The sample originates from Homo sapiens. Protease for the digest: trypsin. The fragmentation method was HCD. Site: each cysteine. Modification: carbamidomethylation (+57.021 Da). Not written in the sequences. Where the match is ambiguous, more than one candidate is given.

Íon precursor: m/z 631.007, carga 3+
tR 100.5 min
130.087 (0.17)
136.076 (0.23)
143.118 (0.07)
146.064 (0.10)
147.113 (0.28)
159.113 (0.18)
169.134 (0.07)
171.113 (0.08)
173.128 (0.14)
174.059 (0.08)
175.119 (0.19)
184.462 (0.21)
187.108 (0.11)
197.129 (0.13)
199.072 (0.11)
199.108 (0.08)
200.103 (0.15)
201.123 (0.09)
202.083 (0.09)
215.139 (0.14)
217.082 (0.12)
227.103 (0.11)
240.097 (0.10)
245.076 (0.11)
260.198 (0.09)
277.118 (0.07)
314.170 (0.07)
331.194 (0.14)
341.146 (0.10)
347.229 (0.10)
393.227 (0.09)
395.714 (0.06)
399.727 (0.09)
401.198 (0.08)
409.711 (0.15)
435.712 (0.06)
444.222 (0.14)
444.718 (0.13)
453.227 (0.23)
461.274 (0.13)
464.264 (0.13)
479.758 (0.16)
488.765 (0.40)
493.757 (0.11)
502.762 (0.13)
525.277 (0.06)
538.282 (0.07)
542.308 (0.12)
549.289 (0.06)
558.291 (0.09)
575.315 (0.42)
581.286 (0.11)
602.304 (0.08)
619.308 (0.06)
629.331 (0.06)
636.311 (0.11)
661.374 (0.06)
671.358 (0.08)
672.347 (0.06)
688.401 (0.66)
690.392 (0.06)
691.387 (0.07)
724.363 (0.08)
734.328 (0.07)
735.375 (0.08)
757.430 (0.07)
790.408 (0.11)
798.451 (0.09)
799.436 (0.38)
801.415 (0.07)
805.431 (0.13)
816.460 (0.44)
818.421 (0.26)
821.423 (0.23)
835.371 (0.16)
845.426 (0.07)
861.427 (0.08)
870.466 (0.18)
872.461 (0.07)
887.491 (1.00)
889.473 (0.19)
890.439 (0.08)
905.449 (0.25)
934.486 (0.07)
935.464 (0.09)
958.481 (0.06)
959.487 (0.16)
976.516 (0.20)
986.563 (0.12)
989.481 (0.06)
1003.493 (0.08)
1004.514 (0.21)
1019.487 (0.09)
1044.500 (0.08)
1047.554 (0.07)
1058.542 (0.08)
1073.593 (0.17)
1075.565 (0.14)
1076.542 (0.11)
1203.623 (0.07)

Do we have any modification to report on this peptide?
Modifications to report: none.

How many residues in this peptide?
The peptide is 16 residues long.

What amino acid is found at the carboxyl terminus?
K, lysine.

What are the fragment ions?
147.113 (y_1), 260.198 (y_2), 347.229 (y_3), 461.274 (y_4), 575.315 (y_5), 688.401 (y_6), 816.460 (y_7), 887.491 (y_8), 986.563 (y_9), 1073.593 (y_10), 542.308 (b_4), 818.421 (b_6), 409.711 (b_6²⁺), 905.449 (b_7), 453.227 (b_7²⁺), 1004.514 (b_8), 502.762 (b_8²⁺), 1075.565 (b_9), 538.282 (b_9²⁺), 1203.623 (b_10), 602.304 (b_10²⁺), 130.087 (y_1-NH3), 558.291 (y_5-NH3), 798.451 (y_7-H2O), 799.436 (y_7-NH3), 399.727 (y_7-H2O²⁺), 870.466 (y_8-NH3), 525.277 (b_4-NH3), 671.358 (b_5-H2O), 672.347 (b_5-NH3), 401.198 (b_6-NH3²⁺), 444.222 (b_7-H2O²⁺), 444.718 (b_7-NH3²⁺), 493.757 (b_8-H2O²⁺), 1058.542 (b_9-NH3), 976.516 (a_8), 1047.554 (a_9), 143.118 (int VA-CO), 159.113 (int SV-CO), 171.113 (int VA), 173.128 (int SL-CO), 187.108 (int SV), 199.072 (int ES-H2O), 200.103 (int AQ), 201.123 (int SL), 202.083 (int NS), 217.082 (int ES), 277.118 (int FE)

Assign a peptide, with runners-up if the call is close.
1. KREQFESVAQLNNSLK	secure

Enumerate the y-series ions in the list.
y1, y2, y3, y4, y5, y6, y7, y8, y9 and y10.